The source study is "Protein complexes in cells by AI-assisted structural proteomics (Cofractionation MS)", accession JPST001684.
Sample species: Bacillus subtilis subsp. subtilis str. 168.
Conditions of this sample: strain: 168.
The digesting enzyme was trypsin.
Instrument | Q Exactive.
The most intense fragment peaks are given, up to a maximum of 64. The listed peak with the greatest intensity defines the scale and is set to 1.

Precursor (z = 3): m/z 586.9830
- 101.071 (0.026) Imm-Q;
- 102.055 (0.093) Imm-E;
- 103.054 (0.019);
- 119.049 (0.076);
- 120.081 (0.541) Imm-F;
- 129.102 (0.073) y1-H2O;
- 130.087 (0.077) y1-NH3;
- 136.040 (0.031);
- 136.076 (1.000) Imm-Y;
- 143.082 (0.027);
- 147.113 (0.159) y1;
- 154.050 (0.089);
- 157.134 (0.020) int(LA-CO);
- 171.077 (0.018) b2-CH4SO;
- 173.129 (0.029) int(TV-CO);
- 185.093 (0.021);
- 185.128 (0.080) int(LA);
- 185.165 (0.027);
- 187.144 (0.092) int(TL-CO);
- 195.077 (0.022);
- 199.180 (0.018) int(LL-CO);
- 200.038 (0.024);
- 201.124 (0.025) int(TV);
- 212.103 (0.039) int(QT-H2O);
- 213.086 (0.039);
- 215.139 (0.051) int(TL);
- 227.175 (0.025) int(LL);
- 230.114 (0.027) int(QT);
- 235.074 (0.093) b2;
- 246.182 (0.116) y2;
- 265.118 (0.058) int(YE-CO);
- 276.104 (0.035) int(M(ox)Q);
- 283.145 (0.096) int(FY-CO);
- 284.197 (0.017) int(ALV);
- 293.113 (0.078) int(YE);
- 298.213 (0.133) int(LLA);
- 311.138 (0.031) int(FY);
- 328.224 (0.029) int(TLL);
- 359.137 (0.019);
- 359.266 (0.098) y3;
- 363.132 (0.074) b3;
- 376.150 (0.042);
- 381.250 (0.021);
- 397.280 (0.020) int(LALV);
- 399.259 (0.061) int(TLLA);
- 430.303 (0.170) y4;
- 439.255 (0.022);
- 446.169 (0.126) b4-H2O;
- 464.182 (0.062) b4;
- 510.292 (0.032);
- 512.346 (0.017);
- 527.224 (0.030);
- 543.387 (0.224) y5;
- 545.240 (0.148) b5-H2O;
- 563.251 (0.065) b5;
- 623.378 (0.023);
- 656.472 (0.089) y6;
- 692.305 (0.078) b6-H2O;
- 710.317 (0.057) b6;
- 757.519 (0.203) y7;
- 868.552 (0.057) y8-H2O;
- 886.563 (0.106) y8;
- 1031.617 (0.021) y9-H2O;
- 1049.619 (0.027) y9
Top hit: SM(ox)QTVFYETLLALVK - very strong, 99%
Mods: oxidation on M2 | Elemental formula: C81H131N17O24S | Theoretical neutral mass: 1757.9274 Da | Precursor error: -0.1 ppm | Bonds covered: 13 of 14 | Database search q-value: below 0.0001 | Protein's organism: Bacillus subtilis | Order not fixed by the main ion series: S1-M2